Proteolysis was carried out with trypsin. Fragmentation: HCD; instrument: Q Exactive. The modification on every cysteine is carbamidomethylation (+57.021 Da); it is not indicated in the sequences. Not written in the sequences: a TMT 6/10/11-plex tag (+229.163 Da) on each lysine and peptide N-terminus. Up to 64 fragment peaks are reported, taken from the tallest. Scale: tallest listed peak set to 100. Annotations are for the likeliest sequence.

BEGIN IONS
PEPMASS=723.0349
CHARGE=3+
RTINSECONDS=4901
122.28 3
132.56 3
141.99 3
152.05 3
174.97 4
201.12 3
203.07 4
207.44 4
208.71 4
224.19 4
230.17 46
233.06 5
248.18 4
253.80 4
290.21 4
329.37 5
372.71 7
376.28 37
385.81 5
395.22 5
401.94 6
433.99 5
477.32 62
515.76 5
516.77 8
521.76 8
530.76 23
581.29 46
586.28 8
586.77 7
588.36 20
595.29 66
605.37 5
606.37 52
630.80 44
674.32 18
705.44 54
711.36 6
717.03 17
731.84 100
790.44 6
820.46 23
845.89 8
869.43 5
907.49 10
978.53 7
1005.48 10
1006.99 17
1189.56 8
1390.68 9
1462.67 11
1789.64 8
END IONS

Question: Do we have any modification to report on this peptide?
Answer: None to report.

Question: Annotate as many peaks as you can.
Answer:
ion	m/z
y(1) +K	376.28
y(2) +T	477.32
y(3) +E	606.37
y(4) +V	705.44
y(5) +D	820.46
y(6) +S	907.49
y(7) +A	978.53
b(7)++	530.76
b(8) +E	1189.56
b(8)++	595.29
b(9)++ +A	630.80
b(10)++ +S	674.32
b(11) +D	1462.67
b(11)++	731.84
b(13)++ +VE	845.89
y(3)-H2O	588.36
b(5)-NH3	869.43
b(7)-H2O++	521.76
b(8)-H2O++	586.28
b(8)-NH3++	586.77
prec-H2O+++	717.03
SD internal	203.07
cleaved tag	230.17

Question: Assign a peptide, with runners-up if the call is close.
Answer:
1) QREENSSEASDVETK [0.98]